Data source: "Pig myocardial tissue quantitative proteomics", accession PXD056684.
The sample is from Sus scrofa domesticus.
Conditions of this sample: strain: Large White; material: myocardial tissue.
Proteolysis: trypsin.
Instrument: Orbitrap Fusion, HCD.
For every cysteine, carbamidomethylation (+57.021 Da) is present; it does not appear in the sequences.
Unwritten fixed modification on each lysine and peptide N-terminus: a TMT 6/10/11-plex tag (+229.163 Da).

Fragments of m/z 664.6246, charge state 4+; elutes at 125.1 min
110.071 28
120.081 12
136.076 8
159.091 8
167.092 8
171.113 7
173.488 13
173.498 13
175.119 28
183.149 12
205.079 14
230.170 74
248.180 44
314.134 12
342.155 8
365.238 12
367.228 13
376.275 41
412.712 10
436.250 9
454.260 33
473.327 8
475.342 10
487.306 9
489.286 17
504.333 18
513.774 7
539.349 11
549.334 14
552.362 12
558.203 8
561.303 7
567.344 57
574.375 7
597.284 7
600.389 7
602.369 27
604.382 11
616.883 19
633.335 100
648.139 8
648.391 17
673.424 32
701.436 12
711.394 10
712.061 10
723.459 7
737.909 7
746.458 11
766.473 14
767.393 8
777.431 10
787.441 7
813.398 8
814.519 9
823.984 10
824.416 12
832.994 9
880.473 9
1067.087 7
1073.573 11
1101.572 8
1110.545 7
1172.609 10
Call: HSLPTDEDSVLEKLEQK
Probability correct: 99%
Alternatives: none in contention
Modified residues: only the fixed ones
Elemental formula: C108[13C]12H198N25[15N]3O38
Calculated monoisotopic mass: 2654.4735 Da
Matched intensity: 44%
Cleavages seen: 12 of 16
Measured neutral mass: 2654.469 Da
Marked peaks: 230.17 = tag ion, 567.34 = b3, 376.28 = y1, 454.26 = b2, 673.42 = y7++, 110.07 = imm H, 616.88 = y6++, 504.33 = y2, 766.47 = y9++, 549.33 = b3-H2O, 367.23 = b1, 314.13 = internal PTD, 552.36 = y5++, 539.35 = a3, 746.46 = y4, 823.98 = y10++, 436.25 = b2-H2O, 880.47 = b6, 487.31 = y2-NH3, 558.20 = internal PTDED, 597.28 = b9-H2O++, 600.39 = internal LEK